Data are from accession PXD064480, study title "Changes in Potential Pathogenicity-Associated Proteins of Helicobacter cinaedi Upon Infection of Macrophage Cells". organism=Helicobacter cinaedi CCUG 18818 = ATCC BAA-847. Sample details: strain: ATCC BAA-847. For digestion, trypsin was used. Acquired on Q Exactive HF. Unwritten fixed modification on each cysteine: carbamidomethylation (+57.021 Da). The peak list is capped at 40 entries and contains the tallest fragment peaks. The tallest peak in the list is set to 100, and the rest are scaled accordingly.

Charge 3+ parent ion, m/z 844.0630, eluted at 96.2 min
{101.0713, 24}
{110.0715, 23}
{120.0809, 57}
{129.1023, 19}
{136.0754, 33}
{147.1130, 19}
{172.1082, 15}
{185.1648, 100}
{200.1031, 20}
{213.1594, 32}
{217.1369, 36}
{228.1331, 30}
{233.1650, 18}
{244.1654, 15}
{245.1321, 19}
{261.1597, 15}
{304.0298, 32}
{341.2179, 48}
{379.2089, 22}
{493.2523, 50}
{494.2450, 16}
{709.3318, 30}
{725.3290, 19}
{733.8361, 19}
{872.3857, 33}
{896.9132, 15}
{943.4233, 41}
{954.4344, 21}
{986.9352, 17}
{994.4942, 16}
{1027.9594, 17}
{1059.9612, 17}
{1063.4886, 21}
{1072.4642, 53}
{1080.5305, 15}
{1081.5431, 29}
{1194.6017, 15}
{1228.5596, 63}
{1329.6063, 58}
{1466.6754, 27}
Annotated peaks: 101.0713 is Q immonium, 110.0715 is H immonium, 120.0809 is F immonium, 136.0754 is Y immonium, 172.1082 is internal QA-CO, 185.1648 is a2, 200.1031 is internal QA, 213.1594 is b2, 228.1331 is internal VQ, 341.2179 is b3, 379.2089 is y3, 493.2523 is y4, 709.3318 is y6, 725.3290 is y13-NH3++, 733.8361 is y13++, 872.3857 is y7, 943.4233 is y8, 1027.9594 is y19-CH4SO++, 1059.9612 is y19++, 1072.4642 is y9, 1228.5596 is y11, 1329.6063 is y12, 1466.6754 is y13
Candidate peptides:
- LVQAFN[Deamidated]AATM[Oxidation]HTGVEAYTDNFGR, fairly confident, 90%
Mods: deamidation on N6 and oxidation on M10
Theoretical neutral mass: 2529.1594 Da
From protein: Flagellin (flaA_1, A0AAI8MLL7)
Species: Helicobacter cinaedi